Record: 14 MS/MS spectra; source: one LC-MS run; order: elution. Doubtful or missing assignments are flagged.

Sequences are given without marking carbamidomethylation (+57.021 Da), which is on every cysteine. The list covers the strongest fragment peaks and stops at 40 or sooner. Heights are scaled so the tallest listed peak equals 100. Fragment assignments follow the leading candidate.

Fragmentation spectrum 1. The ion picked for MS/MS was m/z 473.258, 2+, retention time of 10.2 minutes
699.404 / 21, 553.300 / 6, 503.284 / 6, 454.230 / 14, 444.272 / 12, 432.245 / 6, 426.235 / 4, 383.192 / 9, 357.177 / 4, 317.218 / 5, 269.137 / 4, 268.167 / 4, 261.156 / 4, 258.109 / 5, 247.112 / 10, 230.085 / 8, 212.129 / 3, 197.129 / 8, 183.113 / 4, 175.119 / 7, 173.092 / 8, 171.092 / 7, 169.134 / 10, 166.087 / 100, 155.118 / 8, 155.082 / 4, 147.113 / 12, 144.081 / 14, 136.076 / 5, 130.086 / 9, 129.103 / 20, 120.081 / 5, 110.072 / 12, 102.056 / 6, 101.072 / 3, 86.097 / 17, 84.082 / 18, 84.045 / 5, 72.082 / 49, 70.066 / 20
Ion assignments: y1 = 147.113; y3 = 317.218; y4 = 432.245; y5 = 503.284; y7 = 699.404; b2 = 247.112; y1-H2O = 129.103; y1-NH3 = 130.086; b2-CH4SO = 183.113; internal ADA = 258.109; internal PVA = 268.167; internal VADA = 357.177; internal PVAD = 383.192; internal PVADA = 454.230; internal PVADAV = 553.300; immonium P = 70.066; immonium V = 72.082; immonium K-NH3 = 84.082
Possible sequences:
#1 VM(+15.99)PVADAVK	99%
Species: Nitrospira moscoviensis | Residues whose order the peaks leave open: V1-M2, P3-V4, A7-V8

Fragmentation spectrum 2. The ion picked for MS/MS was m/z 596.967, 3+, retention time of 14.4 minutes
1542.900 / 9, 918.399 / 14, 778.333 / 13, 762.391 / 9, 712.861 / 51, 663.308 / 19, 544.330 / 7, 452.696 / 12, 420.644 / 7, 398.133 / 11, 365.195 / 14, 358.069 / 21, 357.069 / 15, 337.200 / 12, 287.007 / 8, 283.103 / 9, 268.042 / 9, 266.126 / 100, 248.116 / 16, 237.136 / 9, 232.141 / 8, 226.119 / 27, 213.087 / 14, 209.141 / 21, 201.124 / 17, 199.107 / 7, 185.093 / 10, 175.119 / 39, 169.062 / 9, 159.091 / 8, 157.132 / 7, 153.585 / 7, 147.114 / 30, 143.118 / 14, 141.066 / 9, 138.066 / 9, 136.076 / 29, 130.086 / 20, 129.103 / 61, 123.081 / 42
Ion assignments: y1 = 175.119; y4 = 544.330; y11++ = 712.861; y12++ = 762.391; b3 = 266.126; b4 = 365.195; b3-H2O = 248.116; a4 = 337.200; immonium W = 159.091
Possible sequences:
#1 AGHVPQWEQPDRVNR	90%
Species: Nitrospira moscoviensis | Residues whose order the peaks leave open: A1-H3, P5-D11, R12-N14

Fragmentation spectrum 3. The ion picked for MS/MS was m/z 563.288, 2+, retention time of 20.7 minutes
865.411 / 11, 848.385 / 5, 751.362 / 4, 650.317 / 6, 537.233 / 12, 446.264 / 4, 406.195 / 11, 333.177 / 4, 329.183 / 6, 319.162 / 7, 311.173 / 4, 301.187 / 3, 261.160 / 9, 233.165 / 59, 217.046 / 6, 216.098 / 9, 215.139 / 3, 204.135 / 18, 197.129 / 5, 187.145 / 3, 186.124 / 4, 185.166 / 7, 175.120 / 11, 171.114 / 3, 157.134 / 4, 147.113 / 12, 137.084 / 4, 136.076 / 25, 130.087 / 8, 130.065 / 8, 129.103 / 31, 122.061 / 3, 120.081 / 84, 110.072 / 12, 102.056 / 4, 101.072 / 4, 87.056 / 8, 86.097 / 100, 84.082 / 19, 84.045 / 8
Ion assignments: y1 = 147.113; y2 = 204.135; y3 = 319.162; y4 = 406.195; y5 = 537.233; y6 = 650.317; y7 = 751.362; y8 = 865.411; b2 = 261.160; y1-H2O = 129.103; y1-NH3 = 130.087; y2-H2O = 186.124; y8-NH3 = 848.385; a2 = 233.165; internal TL-CO = 187.145; internal TL-H2O = 197.129; internal TL = 215.139; internal NT = 216.098; internal INT-H2O = 311.173; internal INT = 329.183; immonium K-NH3 = 84.082; immonium L/I = 86.097; immonium N = 87.056; immonium F = 120.081
Possible sequences:
#1 FINTLMSDGK	99%
Species: Nitrospira moscoviensis | Residues whose order the peaks leave open: F1-I2

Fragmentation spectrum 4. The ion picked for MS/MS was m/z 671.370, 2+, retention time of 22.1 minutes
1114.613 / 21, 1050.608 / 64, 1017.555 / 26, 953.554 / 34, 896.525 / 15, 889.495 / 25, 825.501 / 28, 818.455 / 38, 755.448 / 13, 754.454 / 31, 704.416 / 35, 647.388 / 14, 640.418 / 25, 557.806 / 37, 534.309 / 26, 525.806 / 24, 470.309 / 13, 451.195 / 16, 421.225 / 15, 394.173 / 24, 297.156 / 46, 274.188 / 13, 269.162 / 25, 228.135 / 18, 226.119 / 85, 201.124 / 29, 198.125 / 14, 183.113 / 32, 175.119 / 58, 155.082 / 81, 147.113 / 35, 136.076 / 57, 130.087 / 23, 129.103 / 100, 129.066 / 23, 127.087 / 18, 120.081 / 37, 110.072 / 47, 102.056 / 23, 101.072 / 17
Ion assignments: y1 = 175.119; y2 = 274.188; y3 = 421.225; y4 = 534.309; y5 = 647.388; y6 = 704.416; y7 = 818.455; y8 = 889.495; y10 = 1017.555; y11 = 1114.613; y11++ = 557.806; b2 = 129.066; b3 = 228.135; y4-CH4SO = 470.309; y6-CH4SO = 640.418; y7-CH4SO = 754.454; y8-CH4SO = 825.501; y10-CH4SO = 953.554; y11-CH4SO = 1050.608; y11-CH4SO++ = 525.806; a2 = 101.072; internal PGA = 226.119; internal PGAA = 297.156
Possible sequences:
#1 GAVPGAANGLIM(+15.99)VR	99%
Species: Nitrospira moscoviensis | Residues whose order the peaks leave open: G1-A2, G5-A6

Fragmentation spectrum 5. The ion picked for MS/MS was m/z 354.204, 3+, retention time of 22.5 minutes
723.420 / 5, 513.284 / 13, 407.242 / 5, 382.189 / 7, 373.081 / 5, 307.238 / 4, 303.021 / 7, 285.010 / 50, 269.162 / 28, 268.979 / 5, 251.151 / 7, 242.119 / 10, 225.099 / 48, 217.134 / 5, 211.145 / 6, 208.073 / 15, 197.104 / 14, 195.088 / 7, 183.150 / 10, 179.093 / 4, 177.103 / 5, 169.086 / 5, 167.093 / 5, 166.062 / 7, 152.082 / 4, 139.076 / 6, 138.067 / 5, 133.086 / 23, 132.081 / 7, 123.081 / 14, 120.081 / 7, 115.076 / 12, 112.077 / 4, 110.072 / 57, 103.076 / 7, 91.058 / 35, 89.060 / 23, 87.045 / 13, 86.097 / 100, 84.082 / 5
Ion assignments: b4 = 513.284; immonium L/I = 86.097
Possible sequences:
#1 DLQRIYPR	60%
#2 anything else	40%

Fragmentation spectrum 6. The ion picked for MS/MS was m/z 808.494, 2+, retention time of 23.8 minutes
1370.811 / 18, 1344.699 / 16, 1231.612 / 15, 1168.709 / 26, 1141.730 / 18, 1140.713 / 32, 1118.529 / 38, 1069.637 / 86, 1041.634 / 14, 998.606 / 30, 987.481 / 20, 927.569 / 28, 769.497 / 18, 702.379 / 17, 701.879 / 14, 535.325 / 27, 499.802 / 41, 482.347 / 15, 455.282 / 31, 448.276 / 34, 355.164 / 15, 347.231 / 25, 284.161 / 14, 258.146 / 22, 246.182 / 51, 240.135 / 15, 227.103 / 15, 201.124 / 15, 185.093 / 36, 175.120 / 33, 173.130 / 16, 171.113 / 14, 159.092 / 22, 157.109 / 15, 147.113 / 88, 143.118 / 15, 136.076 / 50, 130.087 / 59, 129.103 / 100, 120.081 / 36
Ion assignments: y1 = 147.113; y2 = 246.182; y3 = 347.231; y4 = 448.276; b4 = 482.347; b7 = 769.497; b9 = 927.569; b10 = 998.606; b10++ = 499.802; b11 = 1069.637; b11++ = 535.325; b12 = 1168.709; b14 = 1370.811; y1-H2O = 129.103; y1-NH3 = 130.087; b9-H2O++ = 455.282; a12 = 1140.713; internal AV-CO = 143.118; internal AV = 171.113; internal LS-CO = 173.130; internal LS = 201.124
Possible sequences:
#1 RVLLSSLTGAAVTTVK	99%
Species: Nitrospira moscoviensis | Residues whose order the peaks leave open: R1-L4, S5-L7, T8-G9

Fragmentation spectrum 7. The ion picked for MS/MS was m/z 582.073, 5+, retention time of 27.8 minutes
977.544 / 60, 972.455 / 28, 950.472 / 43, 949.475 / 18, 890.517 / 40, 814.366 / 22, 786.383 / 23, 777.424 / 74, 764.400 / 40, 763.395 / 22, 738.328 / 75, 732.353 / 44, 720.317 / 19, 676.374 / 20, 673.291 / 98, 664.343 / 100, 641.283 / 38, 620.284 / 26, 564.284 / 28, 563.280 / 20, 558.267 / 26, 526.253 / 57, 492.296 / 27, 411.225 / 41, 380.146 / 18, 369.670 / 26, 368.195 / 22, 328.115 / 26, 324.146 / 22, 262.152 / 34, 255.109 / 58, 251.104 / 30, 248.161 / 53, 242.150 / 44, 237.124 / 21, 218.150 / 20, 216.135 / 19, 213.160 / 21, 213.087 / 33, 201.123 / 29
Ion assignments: y2 = 248.161; y3 = 411.225; y4 = 526.253; y5 = 641.283; y6 = 738.328; y6++ = 369.670; b5 = 558.267; b6 = 673.291; b7 = 786.383; b8 = 972.455; y6-H2O = 720.317; internal DPD = 328.115; internal DYT = 380.146
Possible sequences:
#1 TREGNDLWHEMQESKVIDPDDYTK	90%
Species: Nitrospira moscoviensis | Residues whose order the peaks leave open: T1-N5, H9-D18, T23-K24

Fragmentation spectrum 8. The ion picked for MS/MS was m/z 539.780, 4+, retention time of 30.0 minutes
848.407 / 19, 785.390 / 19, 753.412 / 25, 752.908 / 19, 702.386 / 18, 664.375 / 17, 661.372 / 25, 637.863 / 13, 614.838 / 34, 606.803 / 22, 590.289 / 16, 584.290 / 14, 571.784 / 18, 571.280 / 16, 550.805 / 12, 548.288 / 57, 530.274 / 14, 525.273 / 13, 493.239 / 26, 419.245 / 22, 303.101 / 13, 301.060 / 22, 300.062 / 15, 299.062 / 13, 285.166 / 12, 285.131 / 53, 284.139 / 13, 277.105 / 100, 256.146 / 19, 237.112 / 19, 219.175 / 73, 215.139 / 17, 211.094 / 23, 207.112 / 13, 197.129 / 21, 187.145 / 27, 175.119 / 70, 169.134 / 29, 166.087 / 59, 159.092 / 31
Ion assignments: y1 = 175.119; y3 = 419.245; y4 = 548.288; y5 = 661.372; b7 = 848.407; b8++ = 493.239; b10++ = 571.280; b11++ = 606.803; y4-H2O = 530.274; immonium W = 159.092; b10++ 13C = 571.784
Possible sequences:
#1 RVM(+15.99)FSPNHVGAPWLEMIR	90%
Species: Nitrospira moscoviensis | Residues whose order the peaks leave open: R1-N7, V9-G10, P12-W13, M16-I17

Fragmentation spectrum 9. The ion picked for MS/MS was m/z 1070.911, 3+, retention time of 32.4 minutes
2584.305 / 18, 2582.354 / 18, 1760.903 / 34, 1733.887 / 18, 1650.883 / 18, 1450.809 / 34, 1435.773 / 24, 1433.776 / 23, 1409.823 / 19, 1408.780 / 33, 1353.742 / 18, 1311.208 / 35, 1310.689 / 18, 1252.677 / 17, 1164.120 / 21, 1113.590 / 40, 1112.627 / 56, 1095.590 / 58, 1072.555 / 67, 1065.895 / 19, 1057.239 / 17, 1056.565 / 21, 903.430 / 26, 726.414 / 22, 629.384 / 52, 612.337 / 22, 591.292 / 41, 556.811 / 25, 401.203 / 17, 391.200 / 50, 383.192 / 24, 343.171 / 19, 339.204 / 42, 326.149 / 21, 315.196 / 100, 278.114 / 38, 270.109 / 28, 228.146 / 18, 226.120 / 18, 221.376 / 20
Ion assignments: y5 = 629.384; y5++ = 315.196; y10 = 1112.627; y10++ = 556.811; y12 = 1353.742; y13 = 1450.809; y25++ = 1310.689; b2 = 228.146; b3 = 343.171; b5 = 591.292; b9 = 903.430; b11 = 1113.590; b17 = 1760.903; b25 = 2582.354; y6-H2O = 726.414; y10-NH3 = 1095.590; y11-NH3++ = 612.337; y13-NH3 = 1433.776; b3-NH3 = 326.149; internal QP = 226.120; internal QPL = 339.204
Possible sequences:
#1 ARDFTPGASPLFGTLTQPLQPATVDIQGRR	90%
Species: Nitrospira moscoviensis | Residues whose order the peaks leave open: A1-R2, F4-T5, P6-S9, P10-L11, F12-Q17, L19-Q20, P21-D25, I26-R30

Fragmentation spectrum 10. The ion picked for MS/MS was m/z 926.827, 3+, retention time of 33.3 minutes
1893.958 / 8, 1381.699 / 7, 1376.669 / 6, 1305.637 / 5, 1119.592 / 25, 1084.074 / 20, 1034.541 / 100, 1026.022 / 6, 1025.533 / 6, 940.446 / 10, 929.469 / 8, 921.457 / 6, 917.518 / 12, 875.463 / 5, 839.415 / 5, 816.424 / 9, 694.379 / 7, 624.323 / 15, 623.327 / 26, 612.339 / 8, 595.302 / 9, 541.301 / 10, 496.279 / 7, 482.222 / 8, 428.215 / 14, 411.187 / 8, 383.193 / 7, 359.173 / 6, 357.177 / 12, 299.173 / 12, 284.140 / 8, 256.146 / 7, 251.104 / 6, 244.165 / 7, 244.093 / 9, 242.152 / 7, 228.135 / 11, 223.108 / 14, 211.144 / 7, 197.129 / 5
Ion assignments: y8 = 875.463; y15++ = 816.424; y17++ = 929.469; y19++ = 1034.541; y20++ = 1084.074; y21++ = 1119.592; b4 = 428.215; b5 = 541.301; b6 = 612.339; y19-H2O++ = 1025.533; y19-NH3++ = 1026.022; b4-NH3 = 411.187; b7-NH3 = 694.379; internal VP = 197.129; internal PL = 211.144; internal NL = 228.135; internal LQ = 242.152; internal EN = 244.093; internal NLA = 299.173; internal LEN = 357.177
Possible sequences:
#1 ALENLAVPLPEGESVRVEVSGLQTDR	90%
Species: Nitrospira moscoviensis | Residues whose order the peaks leave open: A1-N4, P8-L9, P10-E11, G12-E18, V19-R26

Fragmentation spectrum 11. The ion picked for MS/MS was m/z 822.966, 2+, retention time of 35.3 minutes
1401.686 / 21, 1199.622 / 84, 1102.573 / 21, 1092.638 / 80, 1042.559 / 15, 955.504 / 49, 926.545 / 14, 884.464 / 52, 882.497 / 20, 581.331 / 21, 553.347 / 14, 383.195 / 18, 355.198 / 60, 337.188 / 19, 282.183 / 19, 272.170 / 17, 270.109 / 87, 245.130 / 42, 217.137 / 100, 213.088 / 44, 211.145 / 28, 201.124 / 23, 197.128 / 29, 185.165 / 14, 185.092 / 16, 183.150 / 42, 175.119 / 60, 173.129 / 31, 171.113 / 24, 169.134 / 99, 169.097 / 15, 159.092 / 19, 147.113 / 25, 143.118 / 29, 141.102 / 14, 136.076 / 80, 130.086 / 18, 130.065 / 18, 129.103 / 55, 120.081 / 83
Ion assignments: y1 = 147.113; y5 = 581.331; y8 = 882.497; y10 = 1092.638; b2 = 171.113; b4 = 383.195; y1-H2O = 129.103; y1-NH3 = 130.086; a2 = 143.118; a4 = 355.198; internal PDG = 270.109; immonium F = 120.081
Possible sequences:
#1 VAPDGLPITSISFSLK	90%
Species: Nitrospira moscoviensis | Residues whose order the peaks leave open: V1-A2, P3-D4, G5-L6, P7-I8, T9-I11, S12-L15

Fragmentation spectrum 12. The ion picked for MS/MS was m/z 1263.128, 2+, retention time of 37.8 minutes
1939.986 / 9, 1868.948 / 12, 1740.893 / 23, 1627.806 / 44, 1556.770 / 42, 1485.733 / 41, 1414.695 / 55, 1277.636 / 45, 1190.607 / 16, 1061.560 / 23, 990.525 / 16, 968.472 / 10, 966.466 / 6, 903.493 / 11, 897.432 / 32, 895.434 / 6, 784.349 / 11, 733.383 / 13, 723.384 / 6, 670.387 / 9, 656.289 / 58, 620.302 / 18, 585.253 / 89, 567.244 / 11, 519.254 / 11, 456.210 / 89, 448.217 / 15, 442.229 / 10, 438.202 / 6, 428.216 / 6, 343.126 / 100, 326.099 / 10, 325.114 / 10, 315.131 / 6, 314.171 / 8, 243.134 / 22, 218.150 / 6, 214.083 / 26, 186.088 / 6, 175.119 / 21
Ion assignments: y2 = 218.150; y7 = 670.387
Possible sequences:
#1 (-17.03)-QSFFGSEDLFQIKDETPGQAVAK	60%
#2 ISALTDQPTLAERM(+15.99)ANSTAQAYR via the M+1 peak	5%
#3 anything else	35%

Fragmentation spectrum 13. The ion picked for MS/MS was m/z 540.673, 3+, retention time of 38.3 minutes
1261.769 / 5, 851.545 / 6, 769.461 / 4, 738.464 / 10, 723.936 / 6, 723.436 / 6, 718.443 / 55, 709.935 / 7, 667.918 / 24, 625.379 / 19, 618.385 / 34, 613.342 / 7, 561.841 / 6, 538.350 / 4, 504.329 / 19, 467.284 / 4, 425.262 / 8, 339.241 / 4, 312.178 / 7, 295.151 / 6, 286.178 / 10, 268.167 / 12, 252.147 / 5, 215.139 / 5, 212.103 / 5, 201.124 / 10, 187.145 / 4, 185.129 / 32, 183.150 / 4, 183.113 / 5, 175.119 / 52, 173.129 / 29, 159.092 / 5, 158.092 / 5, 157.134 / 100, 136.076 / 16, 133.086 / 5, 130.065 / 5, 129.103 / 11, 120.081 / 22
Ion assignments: y1 = 175.119; y2 = 312.178; y3 = 425.262; y4 = 538.350; y5 = 625.379; y6 = 738.464; y7 = 851.545; y8++ = 504.329; y9++ = 561.841; y10++ = 618.385; y11++ = 667.918; y12++ = 718.443; b2 = 185.129; b3 = 286.178; b7 = 769.461; y1-NH3 = 158.092; y2-NH3 = 295.151; y12-NH3++ = 709.935; b3-H2O = 268.167; a2 = 157.134; internal TV-CO = 173.129; internal TV-H2O = 183.113; internal LT-CO = 187.145; internal TV = 201.124; internal LT = 215.139
Possible sequences:
#1 ALTVLDRILSLIHR	99%
Species: Nitrospira moscoviensis | Residues whose order the peaks leave open: A1-L2

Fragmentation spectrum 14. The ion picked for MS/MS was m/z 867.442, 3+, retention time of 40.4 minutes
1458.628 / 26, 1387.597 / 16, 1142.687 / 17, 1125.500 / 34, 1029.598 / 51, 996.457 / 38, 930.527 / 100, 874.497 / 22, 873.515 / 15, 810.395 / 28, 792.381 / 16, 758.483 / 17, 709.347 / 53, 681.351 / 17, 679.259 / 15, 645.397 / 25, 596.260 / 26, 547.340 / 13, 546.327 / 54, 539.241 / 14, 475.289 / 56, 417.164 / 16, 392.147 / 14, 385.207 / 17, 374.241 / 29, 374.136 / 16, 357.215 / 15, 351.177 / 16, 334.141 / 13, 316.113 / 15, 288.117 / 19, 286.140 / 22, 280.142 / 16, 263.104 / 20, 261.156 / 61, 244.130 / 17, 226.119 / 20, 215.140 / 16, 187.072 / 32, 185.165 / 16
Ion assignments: y2 = 261.156; y3 = 374.241; y4 = 475.289; y5 = 546.327; y6 = 645.397; y7 = 758.483; y8 = 873.515; y9 = 930.527; y10 = 1029.598; y11 = 1142.687; b3 = 280.142; b4 = 351.177; b6 = 539.241; b7 = 596.260; b8 = 709.347; b9 = 810.395; b11 = 996.457; b12 = 1125.500; b14 = 1387.597; b15 = 1458.628; y2-NH3 = 244.130; y3-NH3 = 357.215; b9-H2O = 792.381; a8 = 681.351; internal GE = 187.072; internal IT = 215.140; internal FD = 263.104; internal GDL = 286.140; internal GEE = 316.113; internal FDA = 334.141; internal EFD-H2O = 374.136; internal LVGD = 385.207; internal EFD = 392.147; internal TGEE = 417.164
Possible sequences:
#1 AAHAGMGITGEEFDALVGDLVATLNK	99%
Species: Nitrospira moscoviensis | Residues whose order the peaks leave open: A1-H3, G5-M6, G10-E11, F13-D14, N25-K26

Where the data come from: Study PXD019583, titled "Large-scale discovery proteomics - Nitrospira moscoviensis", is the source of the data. The sample analysed here came from Nitrospira moscoviensis. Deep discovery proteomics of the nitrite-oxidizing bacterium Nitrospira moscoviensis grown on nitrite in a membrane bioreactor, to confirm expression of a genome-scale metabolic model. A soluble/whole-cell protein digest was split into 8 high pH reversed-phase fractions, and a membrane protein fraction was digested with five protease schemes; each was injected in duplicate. Sample details: strain: M-1; genome: NZ_CP011801.1; material: cells; medium: NOB mineral salts medium with nitrite; setting: membrane bioreactor, steady state; extract: membrane protein fraction (DDM solubilised). Digestion of the proteins employed trypsin. Instrument: Q Exactive.